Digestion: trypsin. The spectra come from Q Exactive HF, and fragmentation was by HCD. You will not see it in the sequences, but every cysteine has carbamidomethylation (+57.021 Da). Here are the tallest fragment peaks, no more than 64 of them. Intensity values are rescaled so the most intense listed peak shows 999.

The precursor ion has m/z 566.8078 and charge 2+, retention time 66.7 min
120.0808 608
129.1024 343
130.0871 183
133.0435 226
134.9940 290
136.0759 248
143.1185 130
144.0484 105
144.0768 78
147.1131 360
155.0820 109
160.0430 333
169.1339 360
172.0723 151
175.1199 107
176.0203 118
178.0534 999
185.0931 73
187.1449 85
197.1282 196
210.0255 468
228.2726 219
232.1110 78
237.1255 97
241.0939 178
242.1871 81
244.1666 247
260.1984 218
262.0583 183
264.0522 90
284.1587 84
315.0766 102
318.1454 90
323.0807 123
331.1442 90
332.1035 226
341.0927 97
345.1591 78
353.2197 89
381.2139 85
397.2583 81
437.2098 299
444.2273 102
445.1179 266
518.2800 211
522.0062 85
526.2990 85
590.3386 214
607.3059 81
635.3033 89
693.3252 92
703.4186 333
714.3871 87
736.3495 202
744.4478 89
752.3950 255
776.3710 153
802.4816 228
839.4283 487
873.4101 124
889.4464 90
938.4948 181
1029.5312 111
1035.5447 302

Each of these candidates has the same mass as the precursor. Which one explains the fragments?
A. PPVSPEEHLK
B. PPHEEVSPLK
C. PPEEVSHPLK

Option A: PPVSPEEHLK. Matched b and y ions stand at 14 for A, 8 for B and 8 for C.

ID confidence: fairly confident, 90%
What each peak is:
  147.1131 y1
  260.1984 y2
  397.2583 y3
  526.2990 y4
  752.3950 y6
  839.4283 y7
  938.4948 y8
  1035.5447 y9
  518.2800 y9^2
  381.2139 b4
  607.3059 b6
  736.3495 b7
  873.4101 b8
  437.2098 b8^2
  129.1024 y1-H2O
  130.0871 y1-NH3
  242.1871 y2-H2O
  353.2197 a4
  284.1587 internal PVS